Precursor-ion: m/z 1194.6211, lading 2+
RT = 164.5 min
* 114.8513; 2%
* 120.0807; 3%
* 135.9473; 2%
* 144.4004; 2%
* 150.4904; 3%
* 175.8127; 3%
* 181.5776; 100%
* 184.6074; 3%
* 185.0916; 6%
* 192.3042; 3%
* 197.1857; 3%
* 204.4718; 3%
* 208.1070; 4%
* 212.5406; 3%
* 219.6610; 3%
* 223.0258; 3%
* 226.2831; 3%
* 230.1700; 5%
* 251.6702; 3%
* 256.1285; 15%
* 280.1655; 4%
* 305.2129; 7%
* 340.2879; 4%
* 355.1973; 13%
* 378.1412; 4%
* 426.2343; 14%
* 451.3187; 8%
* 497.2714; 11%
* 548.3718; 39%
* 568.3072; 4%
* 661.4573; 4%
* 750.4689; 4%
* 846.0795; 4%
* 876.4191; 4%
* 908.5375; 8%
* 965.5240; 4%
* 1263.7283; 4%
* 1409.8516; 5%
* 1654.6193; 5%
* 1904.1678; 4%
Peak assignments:
y1: 451.3187
y2: 548.3718
y3: 661.4573
b2: 185.0916
b3: 256.1285
b4: 355.1973
b5: 426.2343
b6: 497.2714
b7: 568.3072
PLS(+79.97) internal: 378.1412
whole tag: 305.2129
Candidates: {"(+42.01)-AAAVAAAGAGEPLS(+79.97)PEELLPK(+304.21)": 0.90}
Elemental formula: C97[13C]7H172N23[15N]2O36P; Intensity explained: 38%; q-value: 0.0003; Source protein: Mitochondrial import receptor subunit TOM22 homolog (Tomm22, Q9CPQ3); Neutral mass: 2387.228 Da

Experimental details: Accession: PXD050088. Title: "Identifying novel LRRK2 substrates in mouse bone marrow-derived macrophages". Material from Mus musculus was analysed. Recorded for this sample: material: bone marrow-derived macrophages. Digest: trypsin. Fragmentation by HCD; spectra measured on Orbitrap Eclipse.